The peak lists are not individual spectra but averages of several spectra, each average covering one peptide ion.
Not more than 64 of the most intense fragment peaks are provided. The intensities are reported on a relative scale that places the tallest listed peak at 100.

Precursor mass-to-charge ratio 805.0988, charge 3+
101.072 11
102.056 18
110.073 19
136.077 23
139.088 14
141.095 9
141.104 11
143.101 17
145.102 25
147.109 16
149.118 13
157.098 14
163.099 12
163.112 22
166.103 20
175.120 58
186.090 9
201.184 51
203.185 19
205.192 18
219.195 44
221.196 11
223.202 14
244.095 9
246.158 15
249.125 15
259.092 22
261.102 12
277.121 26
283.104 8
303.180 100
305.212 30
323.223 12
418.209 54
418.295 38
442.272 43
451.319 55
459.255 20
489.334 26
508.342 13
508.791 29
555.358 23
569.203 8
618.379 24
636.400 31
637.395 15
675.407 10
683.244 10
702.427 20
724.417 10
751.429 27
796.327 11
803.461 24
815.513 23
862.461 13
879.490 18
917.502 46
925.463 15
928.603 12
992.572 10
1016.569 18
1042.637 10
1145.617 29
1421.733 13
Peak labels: 451.32 = y1+, 636.40 = y3+, 751.43 = y4+, 879.49 = y5+, 992.57 = y6+, 418.30 = b1+, 489.33 = b2+, 618.38 = b3+, 675.41 = b4+, 803.46 = b5+, 917.50 = b6+, 1016.57 = b7+, 1145.62 = b8+, 1421.73 = b10+, 862.46 = y5-NH3+, 101.07 = immonium Q, 102.06 = immonium E, 305.21 = tag ion, 637.40 = y3+ 13C
Ranked matches:
1. [iTRAQ8plex]-LAEGQNVEFEIQDGQK[iTRAQ8plex]	0.99
Molecular formula: C91[13C]14H169N27[15N]2O35 | Theoretical neutral mass: 2412.2746 Da | Taxon: Escherichia coli | Order taken from the database: F9-E10, G14-Q15

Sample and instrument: The sample analysed here came from Escherichia coli. The fragments were produced by HCD.